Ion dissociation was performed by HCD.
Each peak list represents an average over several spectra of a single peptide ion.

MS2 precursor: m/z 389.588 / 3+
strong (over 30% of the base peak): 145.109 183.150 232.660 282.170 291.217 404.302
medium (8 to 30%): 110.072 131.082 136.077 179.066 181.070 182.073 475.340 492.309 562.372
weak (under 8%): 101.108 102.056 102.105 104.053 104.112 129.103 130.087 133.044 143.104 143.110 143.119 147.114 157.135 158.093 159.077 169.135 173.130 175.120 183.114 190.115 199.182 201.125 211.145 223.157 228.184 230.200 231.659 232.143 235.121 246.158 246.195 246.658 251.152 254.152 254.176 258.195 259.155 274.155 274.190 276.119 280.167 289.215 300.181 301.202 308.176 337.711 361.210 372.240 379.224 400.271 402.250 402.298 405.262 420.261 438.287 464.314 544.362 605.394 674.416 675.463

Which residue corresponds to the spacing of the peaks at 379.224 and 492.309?
Difference 113.085, in line with leucine or isoleucine (L/I) (residue mass 113.084).

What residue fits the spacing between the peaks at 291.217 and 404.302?
The spacing comes out at 113.085. That corresponds to leucine or isoleucine (L/I), residue mass 113.084.

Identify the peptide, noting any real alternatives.
(itraq4)-HPIISALK(itraq4), probability 0.99

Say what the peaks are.
110.072 = immonium H, 131.082 = internal-SA-CO, 145.109 = intact tag, 159.077 = internal-SA, 173.130 = internal-IS-CO, 183.114 = internal-IS-H2O, 183.150 = internal-PI-CO, 190.115 = b2++, 201.125 = internal-IS, 211.145 = internal-PI, 246.658 = b3++, 254.176 = a1+, 274.190 = y1-NH3+, 282.170 = b1+, 291.217 = y1+, 337.711 = b5-H2O++, 361.210 = b2-H2O+, 379.224 = b2+, 404.302 = y2+, 464.314 = a3+, 475.340 = y3+, 492.309 = b3+, 544.362 = y4-H2O+, 562.372 = y4+, 605.394 = b4+, 674.416 = b5-H2O+, 675.463 = y5+

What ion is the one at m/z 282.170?
At m/z 282.170 the ion is b1+, which denotes the first residue (H), charge 1+.

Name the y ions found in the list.
y1, y2, y3, y4 and y5.